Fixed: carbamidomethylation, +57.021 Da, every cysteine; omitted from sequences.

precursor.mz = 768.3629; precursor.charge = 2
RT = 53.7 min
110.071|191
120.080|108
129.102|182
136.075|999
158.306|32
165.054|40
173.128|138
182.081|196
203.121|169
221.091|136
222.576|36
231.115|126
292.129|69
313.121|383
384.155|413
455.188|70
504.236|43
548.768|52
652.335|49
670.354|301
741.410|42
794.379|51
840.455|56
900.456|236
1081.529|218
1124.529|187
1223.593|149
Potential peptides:
  YGYAPK[GG]GSSVVMY | confident, 99%
Formula: C70H102N16O21S | Precursor error: -0.9 ppm | Share of listed intensity explained: 69% | Bond coverage: 7 of 12 | Protein: Sphingosine-1-phosphate lyase 1 (Sgpl1, Q8R0X7) | Residues: 354-366 | Protein's organism: Mus musculus | Precursor neutral mass: 1534.711 Da | Cleavage: one end was not made by the enzyme
Peak assignments:
136.075: Imm-Y
182.081: y1+
203.121: internal VM-CO
221.091: b2+
231.115: internal VM
292.129: internal GYA
313.121: y2+
384.155: b3+
455.188: b4+
504.236: b9-H2O++
794.379: b6+
1081.529: y9+
1124.529: b10+
1223.593: b11+

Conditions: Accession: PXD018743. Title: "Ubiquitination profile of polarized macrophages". Organism of origin: Mus musculus. Recorded for this sample: material: macrophages; treatment: interleukin-4; extract: K-ε-GG ubiquitin remnant peptide enrichment. The peptides result from digestion with trypsin. The instrument was Q Exactive, and the fragmentation method was HCD.